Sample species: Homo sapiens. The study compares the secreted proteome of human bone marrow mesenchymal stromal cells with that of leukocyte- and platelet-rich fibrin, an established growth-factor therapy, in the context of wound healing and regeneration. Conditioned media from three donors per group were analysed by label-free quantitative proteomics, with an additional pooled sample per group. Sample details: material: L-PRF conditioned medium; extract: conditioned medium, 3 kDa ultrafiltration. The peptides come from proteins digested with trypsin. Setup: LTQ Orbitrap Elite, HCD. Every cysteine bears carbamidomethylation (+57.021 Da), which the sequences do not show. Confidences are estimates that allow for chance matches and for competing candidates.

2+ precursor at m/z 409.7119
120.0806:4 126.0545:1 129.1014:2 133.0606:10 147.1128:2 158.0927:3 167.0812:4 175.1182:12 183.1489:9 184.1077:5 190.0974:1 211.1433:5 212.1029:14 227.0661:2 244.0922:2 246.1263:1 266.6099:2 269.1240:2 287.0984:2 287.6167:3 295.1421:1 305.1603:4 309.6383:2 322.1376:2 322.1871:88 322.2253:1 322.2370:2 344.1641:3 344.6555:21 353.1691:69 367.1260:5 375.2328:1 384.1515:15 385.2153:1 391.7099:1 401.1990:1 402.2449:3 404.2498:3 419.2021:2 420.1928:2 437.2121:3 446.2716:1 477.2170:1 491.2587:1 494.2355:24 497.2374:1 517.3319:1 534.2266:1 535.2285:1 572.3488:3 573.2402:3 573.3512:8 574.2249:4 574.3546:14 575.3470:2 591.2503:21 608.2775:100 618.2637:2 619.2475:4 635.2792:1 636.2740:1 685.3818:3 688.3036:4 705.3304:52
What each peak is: 175.1182: y1 +R | 322.1871: y2 +F | 437.2121: y3 +D | 494.2355: y4 +G | 608.2775: y5 +N | 705.3304: y6 +P | 353.1691: y6^2 | 211.1433: b2 +LP | 497.2374: b5 +NGD | 158.0927: y1-17 | 305.1603: y2-17 | 419.2021: y3-18 | 591.2503: y5-17 | 688.3036: y6-17 | 344.1641: y6-18^2 | 344.6555: y6-17^2 | 183.1489: a2 | 401.1990: parent-17^2 | 184.1077: int PN-28 | 212.1029: int PN | 269.1240: int PNG | 287.0984: int NGD | 384.1515: int PNGD | 120.0806: F immonium
What it could be:
- LPNGDFR 0.99
Modifications: none | Molecular formula: C36H55N11O11 | Theoretical neutral mass: 817.4083 Da | Precursor mass error: +1.2 ppm | Share of listed intensity explained: 81% | Bond coverage: 6 of 6 | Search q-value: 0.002 | Neutral mass: 817.409 Da